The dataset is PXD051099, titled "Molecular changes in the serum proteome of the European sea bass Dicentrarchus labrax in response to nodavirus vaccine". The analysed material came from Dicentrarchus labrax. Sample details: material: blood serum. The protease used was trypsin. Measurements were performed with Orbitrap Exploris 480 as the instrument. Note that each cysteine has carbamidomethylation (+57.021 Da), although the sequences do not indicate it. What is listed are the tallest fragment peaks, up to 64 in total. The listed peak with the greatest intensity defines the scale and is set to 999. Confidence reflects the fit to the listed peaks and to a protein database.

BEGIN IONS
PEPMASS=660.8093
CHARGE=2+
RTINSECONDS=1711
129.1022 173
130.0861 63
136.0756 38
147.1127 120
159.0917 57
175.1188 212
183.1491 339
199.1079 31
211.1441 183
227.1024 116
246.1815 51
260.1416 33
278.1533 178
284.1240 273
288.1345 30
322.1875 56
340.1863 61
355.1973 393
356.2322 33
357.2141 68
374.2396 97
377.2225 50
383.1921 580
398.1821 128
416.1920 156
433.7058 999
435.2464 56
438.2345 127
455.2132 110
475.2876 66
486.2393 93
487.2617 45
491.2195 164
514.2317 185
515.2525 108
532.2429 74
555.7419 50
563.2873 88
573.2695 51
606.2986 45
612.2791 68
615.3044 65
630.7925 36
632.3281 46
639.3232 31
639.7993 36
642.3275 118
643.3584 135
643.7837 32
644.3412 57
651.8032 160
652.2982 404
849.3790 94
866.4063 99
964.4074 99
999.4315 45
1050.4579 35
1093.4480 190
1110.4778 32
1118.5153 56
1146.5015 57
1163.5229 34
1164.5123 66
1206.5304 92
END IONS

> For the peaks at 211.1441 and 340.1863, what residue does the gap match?
Between the peaks lies a gap of 129.0422, matching glutamate (E), for which the residue mass is 129.0426.

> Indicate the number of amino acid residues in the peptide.
It has 11 residues.

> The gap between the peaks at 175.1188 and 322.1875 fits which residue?
Taking the difference yields 147.0687, in agreement with phenylalanine (F), residue mass 147.0684.

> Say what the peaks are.
| m/z | ion |
|---|---|
| 175.1188 | y1 +R |
| 322.1875 | y2 +F |
| 866.4063 | y7 |
| 433.7058 | y7(2+) |
| 491.2195 | y8(2+) +D |
| 1110.4778 | y9 +E |
| 555.7419 | y9(2+) |
| 612.2791 | y10(2+) +L |
| 211.1441 | b2 +PL |
| 340.1863 | b3 +E |
| 455.2132 | b4 +D |
| 999.4315 | b9 |
| 1146.5015 | b10 +F |
| 632.3281 | y5-NH3 |
| 849.3790 | y7-NH3 |
| 964.4074 | y8-NH3 |
| 1093.4480 | y9-NH3 |
| 1206.5304 | y10-NH3 |
| 183.1491 | a2 |
| 651.8032 | precursor-H2O(2+) |
| 652.2982 | precursor-NH3(2+) |

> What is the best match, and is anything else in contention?
PLEDGCGNRFR - 99%

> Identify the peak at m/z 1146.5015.
The identity of the m/z 1146.5015 peak is b10: the first 10 residues (PLEDGCGNRF), charge 1+.